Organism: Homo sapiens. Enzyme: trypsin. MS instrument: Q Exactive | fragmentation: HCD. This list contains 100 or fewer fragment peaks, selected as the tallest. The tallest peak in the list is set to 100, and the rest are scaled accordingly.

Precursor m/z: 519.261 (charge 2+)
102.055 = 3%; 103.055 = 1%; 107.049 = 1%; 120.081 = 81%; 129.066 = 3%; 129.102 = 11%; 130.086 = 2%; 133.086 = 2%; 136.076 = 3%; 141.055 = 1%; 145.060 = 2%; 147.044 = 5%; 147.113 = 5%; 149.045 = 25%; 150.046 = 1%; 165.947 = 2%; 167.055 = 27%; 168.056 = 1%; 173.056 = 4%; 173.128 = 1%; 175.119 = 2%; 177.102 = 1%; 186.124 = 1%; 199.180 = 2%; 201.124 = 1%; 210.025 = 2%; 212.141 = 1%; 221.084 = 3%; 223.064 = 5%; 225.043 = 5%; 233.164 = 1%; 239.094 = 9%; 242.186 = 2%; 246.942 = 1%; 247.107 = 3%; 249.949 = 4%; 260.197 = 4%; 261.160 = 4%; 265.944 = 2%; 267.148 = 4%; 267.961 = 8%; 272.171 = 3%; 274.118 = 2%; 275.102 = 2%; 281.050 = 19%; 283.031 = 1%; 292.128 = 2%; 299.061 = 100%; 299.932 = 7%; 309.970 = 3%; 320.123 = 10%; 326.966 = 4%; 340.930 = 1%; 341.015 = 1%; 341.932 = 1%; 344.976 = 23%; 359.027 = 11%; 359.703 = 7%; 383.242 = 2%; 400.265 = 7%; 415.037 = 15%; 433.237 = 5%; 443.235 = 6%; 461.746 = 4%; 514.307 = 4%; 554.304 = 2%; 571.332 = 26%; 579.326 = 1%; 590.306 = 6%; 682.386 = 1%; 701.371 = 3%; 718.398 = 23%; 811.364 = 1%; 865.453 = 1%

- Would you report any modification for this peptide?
  No, none to report.

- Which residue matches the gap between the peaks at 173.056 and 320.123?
  The match is phenylalanine (F): gap 147.067, residue mass 147.068.

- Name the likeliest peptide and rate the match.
  DGFFGNPRK - confident

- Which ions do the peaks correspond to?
    147.113 y1
  400.265 y3
  514.307 y4
  571.332 y5
  718.398 y6
  359.703 y6 2+
  433.237 y7 2+
  461.746 y8 2+
  173.056 b2
  320.123 b3
  129.102 y1-H2O
  130.086 y1-NH3
  383.242 y3-NH3
  554.304 y5-NH3
  701.371 y6-NH3
  145.060 a2
  292.128 a3
  120.081 imm(F)

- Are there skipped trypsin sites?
  The chain stayed uncut after R8, which makes 1.

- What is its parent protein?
  Immunoglobulin heavy constant mu (IGHM, P01871), residues 121 to 129 (not unique: other genes encoding it, 1).

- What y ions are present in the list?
  y1, y3, y4, y5, y6, y7 and y8.

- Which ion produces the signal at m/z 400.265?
  The peak at m/z 400.265 belongs to y3, i.e. the last 3 residues (PRK), charge 1+.